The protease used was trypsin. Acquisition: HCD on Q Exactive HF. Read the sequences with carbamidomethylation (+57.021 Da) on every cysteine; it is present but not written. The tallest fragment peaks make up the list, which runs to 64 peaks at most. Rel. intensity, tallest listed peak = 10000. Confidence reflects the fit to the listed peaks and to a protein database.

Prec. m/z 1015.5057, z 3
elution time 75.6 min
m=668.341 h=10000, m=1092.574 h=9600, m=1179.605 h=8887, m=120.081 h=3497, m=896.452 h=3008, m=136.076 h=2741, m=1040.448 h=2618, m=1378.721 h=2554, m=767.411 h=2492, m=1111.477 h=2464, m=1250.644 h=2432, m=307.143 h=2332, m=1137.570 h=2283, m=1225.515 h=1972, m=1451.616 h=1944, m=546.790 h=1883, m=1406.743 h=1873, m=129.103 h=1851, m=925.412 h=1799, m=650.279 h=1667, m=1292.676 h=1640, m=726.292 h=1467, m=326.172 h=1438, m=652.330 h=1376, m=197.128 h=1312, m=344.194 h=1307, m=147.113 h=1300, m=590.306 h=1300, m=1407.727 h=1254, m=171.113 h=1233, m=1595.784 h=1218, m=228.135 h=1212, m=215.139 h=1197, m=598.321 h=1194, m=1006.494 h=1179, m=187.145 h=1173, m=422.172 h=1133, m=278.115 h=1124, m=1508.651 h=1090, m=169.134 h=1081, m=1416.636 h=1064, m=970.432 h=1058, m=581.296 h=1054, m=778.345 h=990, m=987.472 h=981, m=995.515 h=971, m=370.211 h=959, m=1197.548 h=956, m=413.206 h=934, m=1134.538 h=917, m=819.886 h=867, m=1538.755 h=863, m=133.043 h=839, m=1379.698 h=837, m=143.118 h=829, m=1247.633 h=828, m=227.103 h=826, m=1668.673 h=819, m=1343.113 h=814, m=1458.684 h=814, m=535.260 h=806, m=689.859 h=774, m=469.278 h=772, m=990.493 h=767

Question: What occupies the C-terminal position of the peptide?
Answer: K, that is, lysine.

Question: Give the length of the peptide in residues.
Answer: Length: 28 residues.

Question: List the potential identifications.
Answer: VAANLEAGTCFINNYNISPVEVPFGGYK (90%)

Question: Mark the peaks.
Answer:
668.341 y6+
1092.574 y10+
1179.605 y11+
120.081 imm. F
896.452 y8+
136.076 imm. Y
767.411 y7+
546.790 y10++
1406.743 y13+
129.103 y1-H2O+
326.172 int PVE
652.330 b7-NH3+
197.128 int PV
344.194 int VPF
147.113 y1+
590.306 y11++
171.113 b2+
228.135 int NL
598.321 b6+
278.115 int NY
169.134 int PV-CO
970.432 b10-NH3+
581.296 b6-NH3+
995.515 y9+
370.211 int AANL
413.206 int SPVE
133.043 imm. C(cam)
143.118 a2+
469.278 b5+
Probably co-isolated: ITFYQLSHFLQCGPENADFQDLDCK (3+, m/z 1016.13): b2+ 215.139, y2+ 307.143, y3+ 422.172, y5+ 650.279, y6+ 778.345, y7+ 925.412, y9+ 1111.477, b9+ 1137.570, y10+ 1225.515, b11+ 1378.721, y12+ 1451.616, b12+ 1538.755, y14+ 1668.673